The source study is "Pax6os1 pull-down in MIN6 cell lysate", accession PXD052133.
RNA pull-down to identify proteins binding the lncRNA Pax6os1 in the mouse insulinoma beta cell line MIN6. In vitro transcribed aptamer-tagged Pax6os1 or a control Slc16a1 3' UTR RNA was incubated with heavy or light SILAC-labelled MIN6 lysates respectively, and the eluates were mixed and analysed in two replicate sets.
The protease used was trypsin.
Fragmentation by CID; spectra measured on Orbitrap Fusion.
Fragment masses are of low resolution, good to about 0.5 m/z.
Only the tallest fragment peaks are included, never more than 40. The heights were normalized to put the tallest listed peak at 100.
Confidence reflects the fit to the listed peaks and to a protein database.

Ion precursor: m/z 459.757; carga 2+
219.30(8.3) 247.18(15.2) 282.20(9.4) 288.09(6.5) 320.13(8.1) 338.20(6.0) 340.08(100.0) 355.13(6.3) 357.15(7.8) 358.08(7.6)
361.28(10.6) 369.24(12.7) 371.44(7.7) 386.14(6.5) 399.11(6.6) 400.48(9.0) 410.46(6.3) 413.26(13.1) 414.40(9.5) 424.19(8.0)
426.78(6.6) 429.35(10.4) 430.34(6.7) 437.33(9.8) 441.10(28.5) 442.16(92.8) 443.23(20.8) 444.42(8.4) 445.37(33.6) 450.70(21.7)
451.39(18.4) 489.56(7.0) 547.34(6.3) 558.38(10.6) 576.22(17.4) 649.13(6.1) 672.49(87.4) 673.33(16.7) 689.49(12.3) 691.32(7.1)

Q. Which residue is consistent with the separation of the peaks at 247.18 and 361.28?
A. gap=114.10; residue=asparagine (N); residue mass=114.04

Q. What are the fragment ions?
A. {"282.20": "y_2 +PR[Label:13C(6)15N(4)]", "445.37": "y_3 +Y", "558.38": "y_4 +L", "672.49": "y_5 +N", "410.46": "y_6²⁺ +F", "247.18": "b_2 +VF", "361.28": "b_3 +N", "219.30": "a_2", "450.70": "parent-H2O²⁺", "673.33": "y_5 M+1"}

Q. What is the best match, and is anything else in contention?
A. VFNLYPR[Label:13C(6)15N(4)] - 99%

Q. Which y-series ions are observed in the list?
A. y2, y3, y4, y5 and y6.

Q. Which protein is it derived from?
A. Dihydropyrimidinase-related protein 2 (Dpysl2, O08553), residues 391 to 397.

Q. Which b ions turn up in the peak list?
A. b2 and b3.